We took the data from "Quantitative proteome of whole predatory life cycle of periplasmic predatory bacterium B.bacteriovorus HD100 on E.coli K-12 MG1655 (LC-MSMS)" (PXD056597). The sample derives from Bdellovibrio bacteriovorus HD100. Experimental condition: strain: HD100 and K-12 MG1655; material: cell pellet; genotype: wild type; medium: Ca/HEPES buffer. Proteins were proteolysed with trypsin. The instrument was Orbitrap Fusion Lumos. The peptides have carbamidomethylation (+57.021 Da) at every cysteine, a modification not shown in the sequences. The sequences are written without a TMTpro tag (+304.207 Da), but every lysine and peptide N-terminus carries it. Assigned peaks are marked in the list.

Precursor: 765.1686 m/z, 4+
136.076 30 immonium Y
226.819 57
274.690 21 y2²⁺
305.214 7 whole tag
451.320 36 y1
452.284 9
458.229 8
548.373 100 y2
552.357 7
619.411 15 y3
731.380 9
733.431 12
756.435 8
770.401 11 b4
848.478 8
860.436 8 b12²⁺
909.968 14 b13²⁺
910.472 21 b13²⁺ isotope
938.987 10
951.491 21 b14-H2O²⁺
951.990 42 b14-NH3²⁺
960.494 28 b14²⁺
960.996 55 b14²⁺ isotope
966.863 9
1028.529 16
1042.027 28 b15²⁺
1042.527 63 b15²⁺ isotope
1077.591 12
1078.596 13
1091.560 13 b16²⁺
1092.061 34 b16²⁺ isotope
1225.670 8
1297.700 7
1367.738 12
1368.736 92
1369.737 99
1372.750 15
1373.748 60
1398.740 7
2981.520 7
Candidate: NYTSYAELGRPYVTYVVSAAPK
ID confidence: strong, 90%
Runners-up: -
Calculated monoisotopic mass: 3056.6468 Da
Error: -0.5 ppm
Share of listed intensity explained: 53%
Observed mass: 3056.645 Da
Residues whose order the peaks leave open: N1-S4, Y5-Y12, V17-A19